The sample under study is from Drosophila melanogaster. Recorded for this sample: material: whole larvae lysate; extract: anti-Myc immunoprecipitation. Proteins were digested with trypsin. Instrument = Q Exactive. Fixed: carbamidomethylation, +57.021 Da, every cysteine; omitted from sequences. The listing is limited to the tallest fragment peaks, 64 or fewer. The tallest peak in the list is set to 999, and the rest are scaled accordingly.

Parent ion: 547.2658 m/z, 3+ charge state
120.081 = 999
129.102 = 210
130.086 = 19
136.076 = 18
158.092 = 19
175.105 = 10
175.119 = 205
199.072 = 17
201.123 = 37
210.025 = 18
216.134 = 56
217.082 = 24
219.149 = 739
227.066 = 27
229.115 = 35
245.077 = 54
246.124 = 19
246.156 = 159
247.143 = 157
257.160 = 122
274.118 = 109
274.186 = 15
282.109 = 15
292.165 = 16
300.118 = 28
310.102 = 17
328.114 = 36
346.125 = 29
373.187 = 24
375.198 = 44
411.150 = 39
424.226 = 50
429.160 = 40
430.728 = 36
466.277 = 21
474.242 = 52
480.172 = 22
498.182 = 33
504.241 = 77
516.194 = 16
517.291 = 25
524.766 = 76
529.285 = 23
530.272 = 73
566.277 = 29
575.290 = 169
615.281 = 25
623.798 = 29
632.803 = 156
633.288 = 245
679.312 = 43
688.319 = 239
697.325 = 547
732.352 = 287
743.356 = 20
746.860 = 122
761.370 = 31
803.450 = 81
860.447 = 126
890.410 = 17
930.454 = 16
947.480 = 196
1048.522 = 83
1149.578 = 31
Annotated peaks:
imm. F	120.081
y1-NH3	158.092
y1	175.119
internal DT-H2O	199.072
internal SK	216.134
internal DT	217.082
a2	219.149
internal ED-H2O	227.066
internal ED	245.077
y2	246.156
b2	247.143
internal EDT-H2O	328.114
internal EDT	346.125
y3	375.198
y7^2	430.728
y8^2	474.242
y4	504.241
y9^2	524.766
y10^2	575.290
y11-H2O^2	623.798
y11^2	632.803
y5	633.288
y12-H2O^2	688.319
y12^2	697.325
y6	732.352
y13^2	746.860
y7	860.447
y8-NH3	930.454
y8	947.480
y9	1048.522
y10	1149.578
Match: FVEDTTSKVEEEAR (0.99)
Elemental formula: C69H110N18O28 | Error: +1.1 ppm | Bond coverage: 13 of 13 | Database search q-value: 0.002 | Observed mass: 1638.776 Da